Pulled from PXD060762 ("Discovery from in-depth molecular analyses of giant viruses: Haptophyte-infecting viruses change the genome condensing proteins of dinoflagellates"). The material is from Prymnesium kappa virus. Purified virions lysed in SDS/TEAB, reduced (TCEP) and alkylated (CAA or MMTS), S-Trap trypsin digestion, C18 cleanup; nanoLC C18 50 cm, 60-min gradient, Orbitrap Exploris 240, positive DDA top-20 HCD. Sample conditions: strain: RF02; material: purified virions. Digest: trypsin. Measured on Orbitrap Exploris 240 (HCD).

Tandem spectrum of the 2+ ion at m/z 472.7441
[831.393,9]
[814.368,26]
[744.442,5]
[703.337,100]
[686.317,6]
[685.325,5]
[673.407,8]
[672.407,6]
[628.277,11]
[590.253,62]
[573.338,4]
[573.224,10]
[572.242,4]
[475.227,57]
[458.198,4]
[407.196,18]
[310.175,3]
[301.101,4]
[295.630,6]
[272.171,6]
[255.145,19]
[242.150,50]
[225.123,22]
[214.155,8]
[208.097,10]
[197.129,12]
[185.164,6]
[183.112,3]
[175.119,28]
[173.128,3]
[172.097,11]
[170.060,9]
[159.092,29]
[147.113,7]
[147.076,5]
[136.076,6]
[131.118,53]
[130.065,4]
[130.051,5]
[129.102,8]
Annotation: y1+ +R = 175.119, y4+ +GQD = 475.227, y5+ +N(deam) = 590.253, y5++ = 295.630, y6+ +L = 703.337, y7+ +Q = 831.393, b2+ +LQ = 242.150, y4-NH3+ = 458.198, y5-H2O+ = 572.242, y5-NH3+ = 573.224, y6-H2O+ = 685.325, y6-NH3+ = 686.317, y7-NH3+ = 814.368, y7-H2O++ = 407.196, b2-NH3+ = 225.123, a2+ = 214.155
Best match: LQLN(deam)GQDR (prob. 0.99)
Mods: deamidation on N4 | Monoisotopic mass: 943.4723 Da | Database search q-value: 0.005 | Protein: Major capsid protein (MCP, A0A059V7K8) | Neutral mass: 943.474 Da | Residues whose order the peaks leave open: G5-D7